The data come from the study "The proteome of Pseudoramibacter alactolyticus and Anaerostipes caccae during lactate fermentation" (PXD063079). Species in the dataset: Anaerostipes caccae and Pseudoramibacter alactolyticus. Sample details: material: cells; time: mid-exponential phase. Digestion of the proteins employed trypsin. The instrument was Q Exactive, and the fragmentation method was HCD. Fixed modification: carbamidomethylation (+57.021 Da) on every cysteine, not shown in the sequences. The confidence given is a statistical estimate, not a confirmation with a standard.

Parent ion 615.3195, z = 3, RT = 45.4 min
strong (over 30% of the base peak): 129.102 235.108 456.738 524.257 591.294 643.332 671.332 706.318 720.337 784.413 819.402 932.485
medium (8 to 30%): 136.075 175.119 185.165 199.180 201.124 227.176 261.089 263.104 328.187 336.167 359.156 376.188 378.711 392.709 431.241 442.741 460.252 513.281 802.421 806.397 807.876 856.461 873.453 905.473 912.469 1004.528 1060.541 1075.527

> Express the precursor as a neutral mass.
1842.937 Da, where the mass equals 3 times (m/z − 1.00728).

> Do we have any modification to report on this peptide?
Modifications to report: none.

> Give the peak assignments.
{"175.12": "y1+", "199.18": "internal LI-CO", "227.18": "internal LI", "336.17": "b5++", "392.71": "b6++", "456.74": "b7++", "460.25": "y4+", "513.28": "b8++", "524.26": "b4+", "591.29": "y5+", "643.33": "a5+", "671.33": "b5+", "706.32": "y6+", "784.41": "b6+", "819.40": "y7+", "912.47": "b7+", "932.49": "y8+", "1060.54": "y9+"}

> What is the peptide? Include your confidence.
TREHFLQLIDMGIDR (prob. 0.90)

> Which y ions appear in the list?
y1, y4, y5, y6, y7, y8 and y9.